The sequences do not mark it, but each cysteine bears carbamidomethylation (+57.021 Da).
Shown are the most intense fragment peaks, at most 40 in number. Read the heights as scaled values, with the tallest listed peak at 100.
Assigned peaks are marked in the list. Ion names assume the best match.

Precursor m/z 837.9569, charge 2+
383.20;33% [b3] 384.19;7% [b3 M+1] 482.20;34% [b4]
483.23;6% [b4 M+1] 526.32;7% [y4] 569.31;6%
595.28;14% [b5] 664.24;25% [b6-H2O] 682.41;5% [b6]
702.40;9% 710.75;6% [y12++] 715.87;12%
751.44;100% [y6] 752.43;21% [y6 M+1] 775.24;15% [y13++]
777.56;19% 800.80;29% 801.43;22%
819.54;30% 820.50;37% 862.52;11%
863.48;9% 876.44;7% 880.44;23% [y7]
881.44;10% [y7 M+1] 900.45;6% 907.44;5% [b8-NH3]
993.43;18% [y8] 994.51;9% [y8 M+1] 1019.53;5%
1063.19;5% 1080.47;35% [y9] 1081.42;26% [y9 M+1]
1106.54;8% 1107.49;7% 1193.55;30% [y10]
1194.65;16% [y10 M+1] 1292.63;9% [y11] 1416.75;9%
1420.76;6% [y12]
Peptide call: (+26.02)-VEQVLSLEPQHELK
Chance of being right: 0.90
Share of listed intensity explained: 67% | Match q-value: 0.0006 | Species: Homo sapiens

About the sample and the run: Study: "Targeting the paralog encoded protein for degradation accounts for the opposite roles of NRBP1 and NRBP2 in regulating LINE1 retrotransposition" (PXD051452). Species: Homo sapiens. Experimental condition: strain: MCF-7; material: cells; extract: immunoprecipitate, in-gel trypsin digest. Digestion of the proteins employed trypsin. Fragments were measured at unit resolution, so match them within 0.5 m/z.